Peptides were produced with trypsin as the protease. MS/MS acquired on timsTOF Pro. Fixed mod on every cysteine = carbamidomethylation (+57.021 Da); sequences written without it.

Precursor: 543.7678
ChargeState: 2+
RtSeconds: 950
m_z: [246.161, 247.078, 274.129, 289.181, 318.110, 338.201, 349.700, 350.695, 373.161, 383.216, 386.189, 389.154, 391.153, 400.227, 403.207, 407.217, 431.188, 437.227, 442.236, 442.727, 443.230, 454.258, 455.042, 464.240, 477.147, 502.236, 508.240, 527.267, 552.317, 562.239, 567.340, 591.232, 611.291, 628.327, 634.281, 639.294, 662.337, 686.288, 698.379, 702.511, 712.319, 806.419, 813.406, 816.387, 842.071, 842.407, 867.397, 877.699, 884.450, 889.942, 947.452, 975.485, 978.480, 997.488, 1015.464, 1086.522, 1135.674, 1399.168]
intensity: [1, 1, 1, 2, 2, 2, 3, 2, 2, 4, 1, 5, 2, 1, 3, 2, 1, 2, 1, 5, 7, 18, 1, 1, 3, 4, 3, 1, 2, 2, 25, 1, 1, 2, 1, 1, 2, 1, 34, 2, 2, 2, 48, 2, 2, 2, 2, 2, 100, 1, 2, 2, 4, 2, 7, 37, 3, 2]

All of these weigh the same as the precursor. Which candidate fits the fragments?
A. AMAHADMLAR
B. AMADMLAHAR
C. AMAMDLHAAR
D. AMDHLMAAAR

B fits best. Ion matches (b and y): 5 for A, 10 for B, 7 for C and 5 for D.

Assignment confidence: 0.99
Ions assigned:
246.161: y(2)
247.078: DM internal
349.700: y(6)++
383.216: y(3)
389.154: b(4)
437.227: y(4)-NH3
442.727: y(8)++
454.258: y(4)
508.240: y(9)++
567.340: y(5)
686.288: b(7)-H2O
698.379: y(6)
813.406: y(7)
867.397: y(8)-NH3
884.450: y(8)
997.488: y(9)-H2O
1015.464: y(9)
1086.522: precursor